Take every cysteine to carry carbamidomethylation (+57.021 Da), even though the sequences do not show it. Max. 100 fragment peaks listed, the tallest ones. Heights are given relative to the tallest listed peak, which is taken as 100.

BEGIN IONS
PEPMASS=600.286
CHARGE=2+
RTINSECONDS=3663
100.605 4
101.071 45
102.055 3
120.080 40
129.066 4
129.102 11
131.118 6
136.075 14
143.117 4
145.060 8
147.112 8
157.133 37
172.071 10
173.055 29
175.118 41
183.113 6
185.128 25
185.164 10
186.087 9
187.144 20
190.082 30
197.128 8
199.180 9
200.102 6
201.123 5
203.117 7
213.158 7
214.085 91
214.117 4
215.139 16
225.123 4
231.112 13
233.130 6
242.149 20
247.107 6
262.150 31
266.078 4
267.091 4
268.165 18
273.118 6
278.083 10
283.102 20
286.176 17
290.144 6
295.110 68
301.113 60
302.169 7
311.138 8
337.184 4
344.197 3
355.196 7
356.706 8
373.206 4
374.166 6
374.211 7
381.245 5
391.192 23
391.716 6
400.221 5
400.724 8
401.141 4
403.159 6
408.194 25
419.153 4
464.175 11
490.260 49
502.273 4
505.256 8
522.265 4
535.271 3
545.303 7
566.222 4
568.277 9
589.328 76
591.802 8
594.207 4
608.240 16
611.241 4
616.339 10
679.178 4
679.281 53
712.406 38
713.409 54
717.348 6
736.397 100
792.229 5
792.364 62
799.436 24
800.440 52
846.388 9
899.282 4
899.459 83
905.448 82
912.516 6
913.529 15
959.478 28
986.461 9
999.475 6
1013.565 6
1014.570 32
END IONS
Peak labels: 175.12 -> y1; 290.14 -> y2; 391.19 -> y3; 490.26 -> y4; 589.33 -> y5; 736.40 -> y6; 899.46 -> y7; 173.06 -> b2; 301.11 -> b3; 464.18 -> b4; 611.24 -> b5; 374.17 -> y3-NH3; 505.26 -> y8-H2O²⁺; 283.10 -> b3-H2O; 145.06 -> a2; 273.12 -> a3; 101.07 -> immonium Q; 120.08 -> immonium F; 136.08 -> immonium Y
Candidates, best first:
  DGQYFVVTDR: 0.99
Theoretical neutral mass: 1198.5619 Da | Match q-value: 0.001 | Neutral mass: 1198.557 Da | Order not shown by the fragments: D1-G2
Likely interfering peptide: AITLSPIQAQR, charge 2, m/z 599.35; its peaks: 185.13 -> b2; 286.18 -> b3; 374.21 -> y3; 502.27 -> y4; 712.41 -> y6; 799.44 -> y7; 1013.57 -> y9

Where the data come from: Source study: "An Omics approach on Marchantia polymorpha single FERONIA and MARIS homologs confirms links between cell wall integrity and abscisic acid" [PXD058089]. Sample source (organism): Marchantia polymorpha. Proteins were subjected to digestion with trypsin. Run on Q Exactive Plus, fragmented with HCD.